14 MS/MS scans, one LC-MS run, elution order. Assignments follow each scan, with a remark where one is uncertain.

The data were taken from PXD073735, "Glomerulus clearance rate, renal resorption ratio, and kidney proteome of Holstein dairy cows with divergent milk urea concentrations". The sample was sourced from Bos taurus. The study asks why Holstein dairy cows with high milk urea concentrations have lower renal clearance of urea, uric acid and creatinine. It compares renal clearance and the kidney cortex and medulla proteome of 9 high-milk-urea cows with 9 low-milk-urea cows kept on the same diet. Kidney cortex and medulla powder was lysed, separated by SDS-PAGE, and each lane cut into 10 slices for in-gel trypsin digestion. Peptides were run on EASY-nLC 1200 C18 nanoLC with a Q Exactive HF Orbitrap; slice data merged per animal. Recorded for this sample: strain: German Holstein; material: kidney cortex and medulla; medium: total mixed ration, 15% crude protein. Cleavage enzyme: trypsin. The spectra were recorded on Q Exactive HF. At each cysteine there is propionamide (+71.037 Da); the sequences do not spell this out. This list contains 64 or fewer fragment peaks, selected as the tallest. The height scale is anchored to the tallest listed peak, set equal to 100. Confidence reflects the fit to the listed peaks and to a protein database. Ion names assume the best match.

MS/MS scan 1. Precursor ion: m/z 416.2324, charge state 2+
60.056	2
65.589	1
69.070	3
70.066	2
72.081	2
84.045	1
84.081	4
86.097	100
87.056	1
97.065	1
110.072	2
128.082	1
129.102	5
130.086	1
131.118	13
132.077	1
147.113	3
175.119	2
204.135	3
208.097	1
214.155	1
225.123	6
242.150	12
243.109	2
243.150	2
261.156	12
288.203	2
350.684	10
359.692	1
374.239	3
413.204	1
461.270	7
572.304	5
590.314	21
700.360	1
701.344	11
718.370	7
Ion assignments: immonium E-H2O 84.045; immonium K-NH3 84.081; immonium L/I 86.097; y1-H2O 129.102; y1-NH3 130.086; y1 147.113; y2 204.135; a2 214.155; b2-NH3 225.123; b2 242.150; y3 261.156; y7-H2O^2 350.684; y7^2 359.692; y4 374.239; y5 461.270; y6-H2O 572.304; y6 590.314; y7-H2O 700.360; y7-NH3 701.344; y7 718.370
Possible sequences: {"IQESLGGK": "99%"}
Monoisotopic mass: 830.4498 Da
Precursor mass error: +0.6 ppm
Explained intensity: 85%
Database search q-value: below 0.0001
Organism: Bos taurus

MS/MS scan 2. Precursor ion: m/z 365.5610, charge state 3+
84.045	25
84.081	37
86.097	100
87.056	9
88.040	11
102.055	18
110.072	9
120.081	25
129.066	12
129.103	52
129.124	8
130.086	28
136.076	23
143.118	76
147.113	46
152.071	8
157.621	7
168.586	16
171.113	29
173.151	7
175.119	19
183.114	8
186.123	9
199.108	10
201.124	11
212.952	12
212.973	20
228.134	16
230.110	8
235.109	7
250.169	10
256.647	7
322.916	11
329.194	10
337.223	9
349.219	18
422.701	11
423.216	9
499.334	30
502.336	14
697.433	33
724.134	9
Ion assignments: immonium K-NH3 84.081; immonium L/I 86.097; immonium N 87.056; a2 143.118; b2 171.113; y1 175.119; y4^2 250.169; y6^2 349.219; y4 499.334; y6 697.433
Possible sequences: {"AVLNPTPVKR": "90%"}
Monoisotopic mass: 1093.6608 Da
Precursor mass error: +0.4 ppm
Explained intensity: 43%
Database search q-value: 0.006
Organism: Bos taurus

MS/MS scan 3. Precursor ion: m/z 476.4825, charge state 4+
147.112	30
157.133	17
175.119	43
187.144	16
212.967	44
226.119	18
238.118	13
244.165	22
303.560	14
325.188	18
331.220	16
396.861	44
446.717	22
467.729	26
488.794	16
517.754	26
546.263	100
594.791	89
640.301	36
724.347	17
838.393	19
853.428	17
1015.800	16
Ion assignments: y1 175.119; b2-NH3 226.119; y2 331.220; y11^3 396.861; y7^2 446.717; y9^2 517.754; y10^2 546.263; y11^2 594.791
Possible sequences: {"NKM[+15.9949]PDLPGAAGEPYDRR": "90%"}
Monoisotopic mass: 1901.9054 Da
Precursor mass error: -2.4 ppm
Explained intensity: 53%
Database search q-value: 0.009

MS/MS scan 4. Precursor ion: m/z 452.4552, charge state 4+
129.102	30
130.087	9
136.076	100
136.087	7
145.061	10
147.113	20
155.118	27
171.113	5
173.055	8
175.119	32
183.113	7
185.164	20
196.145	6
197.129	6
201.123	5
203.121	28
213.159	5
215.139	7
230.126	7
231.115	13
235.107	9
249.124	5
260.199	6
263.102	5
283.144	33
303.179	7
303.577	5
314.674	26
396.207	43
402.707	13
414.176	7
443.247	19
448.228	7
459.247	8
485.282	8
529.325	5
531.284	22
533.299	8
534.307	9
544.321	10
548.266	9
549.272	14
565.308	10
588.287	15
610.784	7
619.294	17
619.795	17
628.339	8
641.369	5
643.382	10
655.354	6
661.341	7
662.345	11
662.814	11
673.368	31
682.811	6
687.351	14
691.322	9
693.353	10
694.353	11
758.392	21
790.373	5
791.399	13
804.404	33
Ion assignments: immonium Y 136.076; y1 175.119; y3^2 230.126; a2 283.144; internal EHF 414.176; y7^2 448.228; y3 459.247; y4 588.287; y11-NH3^2 610.784; y11^2 619.294; y11^2 M+1 619.795; y12^2 662.814; y13-NH3^2 682.811; y5 687.351; y13^2 691.322; y6 758.392
Possible sequences: {"YFDGSGGNNHAVEHFR": "99%"}
Monoisotopic mass: 1805.7870 Da
Precursor mass error: +2.6 ppm
Explained intensity: 34%
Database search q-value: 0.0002
Organism: Bos taurus

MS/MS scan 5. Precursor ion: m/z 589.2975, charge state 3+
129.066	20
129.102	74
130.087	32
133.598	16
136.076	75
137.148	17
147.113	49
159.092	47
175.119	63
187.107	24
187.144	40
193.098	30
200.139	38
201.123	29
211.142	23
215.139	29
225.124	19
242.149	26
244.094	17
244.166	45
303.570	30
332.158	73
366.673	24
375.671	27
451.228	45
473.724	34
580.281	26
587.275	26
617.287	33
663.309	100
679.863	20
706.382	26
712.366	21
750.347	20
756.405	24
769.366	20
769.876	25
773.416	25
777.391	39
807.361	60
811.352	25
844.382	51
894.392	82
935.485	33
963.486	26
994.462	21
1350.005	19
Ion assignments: immonium Y 136.076; y1 175.119; y5^2 332.158; y6-H2O^2 366.673; y6^2 375.671; y3 451.228; y5 663.309; y6 750.347; b7 773.416; y7 807.361; y8 894.392
Possible sequences: {"YKVTPPSVSGSPDFER": "90%"}
Monoisotopic mass: 1764.8683 Da
Precursor mass error: +1.4 ppm
Explained intensity: 36%
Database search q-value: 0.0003
Organism: Bos taurus

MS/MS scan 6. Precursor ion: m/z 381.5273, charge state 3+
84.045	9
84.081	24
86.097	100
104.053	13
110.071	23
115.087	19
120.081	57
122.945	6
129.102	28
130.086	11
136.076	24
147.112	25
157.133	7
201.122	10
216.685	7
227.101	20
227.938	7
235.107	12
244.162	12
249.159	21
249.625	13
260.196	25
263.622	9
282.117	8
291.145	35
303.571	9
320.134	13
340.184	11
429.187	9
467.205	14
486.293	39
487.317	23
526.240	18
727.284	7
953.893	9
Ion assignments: immonium E-H2O 84.045; immonium K-NH3 84.081; immonium L/I 86.097; immonium M 104.053; immonium H 110.071; immonium F 120.081; y1-H2O 129.102; y1-NH3 130.086; y1 147.112; internal PE 227.101; y2 260.196; b5^2 263.622; b3 282.117; b6-H2O^2 320.134; internal PEL 340.184; b4 429.187; y4 486.293; b5 526.240
Possible sequences: {"SGHFPMPELK": "99%"}
Monoisotopic mass: 1141.5590 Da
Precursor mass error: +0.9 ppm
Explained intensity: 65%
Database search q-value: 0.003
Organism: Bos taurus

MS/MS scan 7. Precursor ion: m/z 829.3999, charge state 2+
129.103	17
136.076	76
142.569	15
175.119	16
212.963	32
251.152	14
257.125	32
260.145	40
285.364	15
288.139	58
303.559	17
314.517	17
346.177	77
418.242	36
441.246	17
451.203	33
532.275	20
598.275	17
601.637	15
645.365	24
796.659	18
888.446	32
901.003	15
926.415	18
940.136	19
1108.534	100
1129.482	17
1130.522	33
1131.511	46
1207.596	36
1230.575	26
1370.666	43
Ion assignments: y1-H2O 129.103; immonium Y 136.076; a2 260.145; b2 288.139; b3 451.203; y4 532.275; y7 888.446; y9 1108.534; y10 1207.596; y11 1370.666
Possible sequences: {"LCYVGYNIEQEQK": "90%"}
Monoisotopic mass: 1656.7818 Da
Precursor mass error: +2.1 ppm
Explained intensity: 46%
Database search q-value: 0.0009
Organism: Bos taurus

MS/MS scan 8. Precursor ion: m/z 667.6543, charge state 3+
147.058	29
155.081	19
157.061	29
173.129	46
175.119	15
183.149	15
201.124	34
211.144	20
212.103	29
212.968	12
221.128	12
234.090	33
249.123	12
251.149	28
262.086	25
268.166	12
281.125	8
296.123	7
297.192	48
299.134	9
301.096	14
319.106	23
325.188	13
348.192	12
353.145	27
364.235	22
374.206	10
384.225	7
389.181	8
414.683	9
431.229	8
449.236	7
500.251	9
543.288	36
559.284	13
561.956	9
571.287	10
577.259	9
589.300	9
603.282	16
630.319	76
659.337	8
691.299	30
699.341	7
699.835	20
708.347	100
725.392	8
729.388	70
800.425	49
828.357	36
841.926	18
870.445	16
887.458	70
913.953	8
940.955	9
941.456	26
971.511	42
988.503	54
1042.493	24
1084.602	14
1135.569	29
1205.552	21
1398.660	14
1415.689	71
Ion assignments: a1 147.058; internal GPG 212.103; a2 234.090; b2 262.086; internal PGL 268.166; internal SGPG 299.134; b3-H2O 301.096; b3 319.106; internal GPGL 325.188; internal PLY 374.206; y7^2 414.683; y5 577.259; y10^2 603.282; y6 691.299; y12-H2O^2 699.341; y12-NH3^2 699.835; y12^2 708.347; y7 828.357; y15^2 841.926; y16^2 870.445; y17^2 913.953; y9 1042.493; y10 1205.552; y12-NH3 1398.660; y12 1415.689
Possible sequences: {"CSGPGLPLYTLHNSNNDK": "99%"}
Monoisotopic mass: 1999.9422 Da
Precursor mass error: -0.6 ppm
Explained intensity: 39%
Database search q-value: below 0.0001
Organism: Bos taurus
Probable co-eluting peptide: SIFTSAVSPAAER [z=2] - y1 175.119; b2 201.124; b3 348.192; b4 449.236; y5 543.288; y6 630.319; y7 729.388; y8 800.425; y9 887.458; y10 988.503; y11 1135.569

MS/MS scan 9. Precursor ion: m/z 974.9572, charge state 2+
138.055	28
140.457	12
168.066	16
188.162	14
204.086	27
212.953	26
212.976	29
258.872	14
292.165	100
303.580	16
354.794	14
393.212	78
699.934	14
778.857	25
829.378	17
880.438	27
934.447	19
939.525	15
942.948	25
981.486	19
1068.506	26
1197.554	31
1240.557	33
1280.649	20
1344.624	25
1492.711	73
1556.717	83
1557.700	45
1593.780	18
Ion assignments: b2 292.165; b3 393.212; y14^2 778.857; y15^2 829.378; y8 880.438; y9 981.486; y10 1068.506; y11 1197.554; y12 1344.624; y14-CH4SO 1492.711; y14 1556.717
Possible sequences: {"YKTPDFESTGLYGAM[+15.9949]PR": "90%"}
Monoisotopic mass: 1947.9037 Da
Precursor mass error: -2.0 ppm
Explained intensity: 57%
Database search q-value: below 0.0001

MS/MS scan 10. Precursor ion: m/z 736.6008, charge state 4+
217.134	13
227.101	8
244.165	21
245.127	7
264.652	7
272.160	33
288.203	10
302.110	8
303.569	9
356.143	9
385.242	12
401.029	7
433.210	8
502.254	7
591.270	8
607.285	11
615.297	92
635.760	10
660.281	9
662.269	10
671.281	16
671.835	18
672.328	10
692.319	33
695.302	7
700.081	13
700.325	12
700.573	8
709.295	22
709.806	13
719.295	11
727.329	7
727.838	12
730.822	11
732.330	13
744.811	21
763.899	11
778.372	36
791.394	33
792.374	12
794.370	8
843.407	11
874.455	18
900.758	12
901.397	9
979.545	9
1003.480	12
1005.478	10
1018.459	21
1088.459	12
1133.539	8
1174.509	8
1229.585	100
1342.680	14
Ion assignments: a2 217.134; internal PE 227.101; b2 245.127; internal PEE 356.143; y7^2 502.254; y9^2 615.297; b11-H2O^2 635.760; y10^2 671.835; b12^2 709.295; precursor-NH3^4 732.330; b13^2 744.811; y12^2 763.899; y6 874.455; y7 1003.480; b9 1174.509; y9 1229.585; y10 1342.680
Possible sequences: {"FPTLEHCCTGGEALLPEEQEQWKR": "90%"}
Monoisotopic mass: 2942.3691 Da
Precursor mass error: +1.7 ppm
Explained intensity: 44%
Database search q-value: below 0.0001
Organism: Bos taurus

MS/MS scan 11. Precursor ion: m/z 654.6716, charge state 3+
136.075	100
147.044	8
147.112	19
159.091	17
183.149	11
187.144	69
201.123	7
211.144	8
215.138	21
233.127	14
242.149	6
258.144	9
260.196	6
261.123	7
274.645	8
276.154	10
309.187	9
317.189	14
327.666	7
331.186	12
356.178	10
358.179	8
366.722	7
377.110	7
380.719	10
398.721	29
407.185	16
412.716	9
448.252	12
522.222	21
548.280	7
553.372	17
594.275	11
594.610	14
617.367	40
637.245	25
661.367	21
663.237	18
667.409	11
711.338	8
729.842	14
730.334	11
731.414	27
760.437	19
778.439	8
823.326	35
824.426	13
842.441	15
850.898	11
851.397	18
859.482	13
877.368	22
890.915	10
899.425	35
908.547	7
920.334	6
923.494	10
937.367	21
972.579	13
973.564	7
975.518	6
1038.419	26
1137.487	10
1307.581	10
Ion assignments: y1 147.112; a2 187.144; b2 215.138; y2 260.196; y5^2 309.187; internal PLM[+15.9949] 358.179; internal NM[+15.9949]D 377.110; y5-CH4SO 553.372; y5 617.367; y6-CH4SO 667.409; y6 731.414; y7-NH3 842.441; b8 877.368
Possible sequences: {"TISAQNM[+15.9949]DILQNPLM[+15.9949]IK": "90%"}
Monoisotopic mass: 1960.9962 Da
Precursor mass error: -1.6 ppm
Explained intensity: 26%
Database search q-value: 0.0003
Organism: Bos taurus
Probable co-eluting peptide: YPIEHGIITNWDDMEK [z=3] - b2 261.123; y2 276.154; y4 522.222; y5 637.245; y6 823.326; b8 923.494; y7 937.367; y8 1038.419

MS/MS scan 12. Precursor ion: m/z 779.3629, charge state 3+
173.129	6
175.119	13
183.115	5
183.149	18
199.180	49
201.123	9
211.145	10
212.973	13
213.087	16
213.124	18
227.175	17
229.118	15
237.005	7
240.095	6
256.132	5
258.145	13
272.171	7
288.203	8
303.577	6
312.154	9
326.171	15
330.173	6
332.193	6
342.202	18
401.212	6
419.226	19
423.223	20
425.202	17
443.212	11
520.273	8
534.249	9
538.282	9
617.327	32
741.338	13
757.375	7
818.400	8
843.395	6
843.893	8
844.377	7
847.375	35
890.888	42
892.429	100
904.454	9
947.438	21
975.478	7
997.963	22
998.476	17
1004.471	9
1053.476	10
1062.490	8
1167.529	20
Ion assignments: b2 213.124; y2-NH3 258.145; y4-H2O 401.212; y4 419.226; b4-H2O 425.202; b4 443.212; y5 534.249; b5-H2O 538.282; y12^2 741.338; y14^2 847.375; y15^2 890.888; y8 904.454; y16^2 947.438; y17^2 997.963; y18-H2O^2 1053.476; y18^2 1062.490
Possible sequences: {"[+42.0106]-AVETLSPDWEFDRVDDGSQK": "90%"}
Monoisotopic mass: 2335.0604 Da
Precursor mass error: +2.8 ppm
Explained intensity: 34%
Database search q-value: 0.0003
Organism: Bos taurus
Probable co-eluting peptide: IIDPLPPIDHSEIDYPPFEK [z=3] - b2 227.175; b3 342.202; y3 423.223; y4 520.273; y5 617.327

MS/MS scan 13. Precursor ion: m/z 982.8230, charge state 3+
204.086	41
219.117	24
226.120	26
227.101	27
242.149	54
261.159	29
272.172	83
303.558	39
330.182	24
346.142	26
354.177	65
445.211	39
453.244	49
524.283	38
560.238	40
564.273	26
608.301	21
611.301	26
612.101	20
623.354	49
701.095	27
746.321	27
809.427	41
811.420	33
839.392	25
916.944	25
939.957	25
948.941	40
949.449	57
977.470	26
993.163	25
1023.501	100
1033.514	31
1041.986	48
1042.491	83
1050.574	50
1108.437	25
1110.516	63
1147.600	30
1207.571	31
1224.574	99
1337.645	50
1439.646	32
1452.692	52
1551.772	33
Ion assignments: internal QP 226.120; b2 242.149; internal PTM[+15.9949] 346.142; y6-NH3^2 354.177; internal PTM[+15.9949]V 445.211; internal PQQV 453.244; internal PQQVA 524.283; internal PTM[+15.9949]VD 560.238; y5 611.301; internal PQQVAV 623.354; y7 811.420; y17-CH4SO^2 916.944; y17-H2O^2 939.957; y17^2 948.941; y17^2 M+1 949.449; y9 1023.501; y18^2 1041.986; y18^2 M+1 1042.491; b9 1050.574; y10 1110.516; y11 1224.574; y12 1337.645; y13 1452.692; y14 1551.772
Possible sequences: {"IQPQQVAVWPTM[+15.9949]VDINSPDSLTEAYK": "90%"}
Monoisotopic mass: 2945.4481 Da
Precursor mass error: -0.3 ppm
Explained intensity: 64%
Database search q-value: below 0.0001
Organism: Bos taurus

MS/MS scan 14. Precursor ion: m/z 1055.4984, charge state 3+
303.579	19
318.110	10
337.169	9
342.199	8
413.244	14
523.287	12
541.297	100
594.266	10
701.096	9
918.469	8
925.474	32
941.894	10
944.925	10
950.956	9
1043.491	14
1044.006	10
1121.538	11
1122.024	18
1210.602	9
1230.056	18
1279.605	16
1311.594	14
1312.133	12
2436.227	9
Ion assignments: internal GEM 318.110; internal LID 342.199; b4 413.244; y5-H2O 523.287; y5 541.297; y8 925.474; y18^2 1043.491; y20^2 1121.538
Possible sequences: {"ALIDMYSEGVADLGEMIM[+15.9949]HFPLCPPAEK": "35%", "ALIDMYSEGVADLGEM[+15.9949]IMHFPLCPPAEK": "20%"}
Positional isomers that this scan does not fully resolve.